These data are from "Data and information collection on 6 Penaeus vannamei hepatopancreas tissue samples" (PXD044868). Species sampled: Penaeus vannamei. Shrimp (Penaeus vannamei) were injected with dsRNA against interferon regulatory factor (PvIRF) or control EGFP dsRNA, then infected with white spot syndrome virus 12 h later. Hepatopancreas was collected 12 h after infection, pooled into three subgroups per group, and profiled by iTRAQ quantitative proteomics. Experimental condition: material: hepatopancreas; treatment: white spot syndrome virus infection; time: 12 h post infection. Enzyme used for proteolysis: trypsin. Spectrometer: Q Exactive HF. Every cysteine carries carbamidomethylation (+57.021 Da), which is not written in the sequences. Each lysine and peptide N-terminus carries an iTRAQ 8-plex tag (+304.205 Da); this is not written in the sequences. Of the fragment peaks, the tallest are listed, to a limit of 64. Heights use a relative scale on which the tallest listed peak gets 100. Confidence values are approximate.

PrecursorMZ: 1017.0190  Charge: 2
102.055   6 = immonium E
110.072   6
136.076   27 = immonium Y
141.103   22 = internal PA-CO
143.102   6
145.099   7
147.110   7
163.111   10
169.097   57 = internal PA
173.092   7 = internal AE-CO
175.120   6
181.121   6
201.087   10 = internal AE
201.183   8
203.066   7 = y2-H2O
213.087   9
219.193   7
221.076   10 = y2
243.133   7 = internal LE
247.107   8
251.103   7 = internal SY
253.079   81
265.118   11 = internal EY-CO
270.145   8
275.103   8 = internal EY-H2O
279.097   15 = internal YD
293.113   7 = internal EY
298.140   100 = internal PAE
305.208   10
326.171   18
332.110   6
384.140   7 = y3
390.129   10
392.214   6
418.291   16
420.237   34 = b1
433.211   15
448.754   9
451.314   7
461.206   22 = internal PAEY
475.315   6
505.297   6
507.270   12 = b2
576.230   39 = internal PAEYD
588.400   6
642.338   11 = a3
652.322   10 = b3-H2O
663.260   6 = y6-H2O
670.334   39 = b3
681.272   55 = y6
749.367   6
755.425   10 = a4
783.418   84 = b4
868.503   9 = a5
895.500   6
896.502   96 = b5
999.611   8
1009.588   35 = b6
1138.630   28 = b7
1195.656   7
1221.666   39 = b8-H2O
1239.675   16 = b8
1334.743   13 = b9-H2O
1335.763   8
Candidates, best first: {"DSYLILETLPAEYDS": 0.99}
Formula: C85[13C]7H141N18[15N]O32
Monoisotopic mass: 2032.0195 Da
Mass error: +1.9 ppm
Intensity explained: 73%
Cleavages seen: 11 of 14
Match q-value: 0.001
Residues the ladder does not order: P10-E12, D14-S15